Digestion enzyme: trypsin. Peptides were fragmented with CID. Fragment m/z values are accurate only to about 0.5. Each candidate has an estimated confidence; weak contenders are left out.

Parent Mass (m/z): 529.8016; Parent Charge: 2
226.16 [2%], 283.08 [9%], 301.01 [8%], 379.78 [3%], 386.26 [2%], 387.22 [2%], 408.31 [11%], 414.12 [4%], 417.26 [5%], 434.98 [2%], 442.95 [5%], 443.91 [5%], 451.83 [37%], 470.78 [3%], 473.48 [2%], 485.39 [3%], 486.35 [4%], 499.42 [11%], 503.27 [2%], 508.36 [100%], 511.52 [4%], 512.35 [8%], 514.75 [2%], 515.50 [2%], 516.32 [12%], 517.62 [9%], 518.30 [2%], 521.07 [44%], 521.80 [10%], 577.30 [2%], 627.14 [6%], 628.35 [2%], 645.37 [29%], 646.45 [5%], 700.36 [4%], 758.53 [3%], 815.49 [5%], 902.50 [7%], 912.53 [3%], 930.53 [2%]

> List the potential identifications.
(+43.01)-LSGIEVNRK [90%]

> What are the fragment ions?
y3 = 417.26, y4 = 516.32, y5 = 645.37, y6 = 758.53, y6^2+ = 379.78, y7 = 815.49, y7^2+ = 408.31, y8 = 902.50, y8^2+ = 451.83, b3 = 301.01, b4 = 414.12, b8 = 912.53, b2-H2O = 226.16, b3-H2O = 283.08, a4 = 386.26, precursor-H2O^2+ = 521.07, y5 isotope = 646.45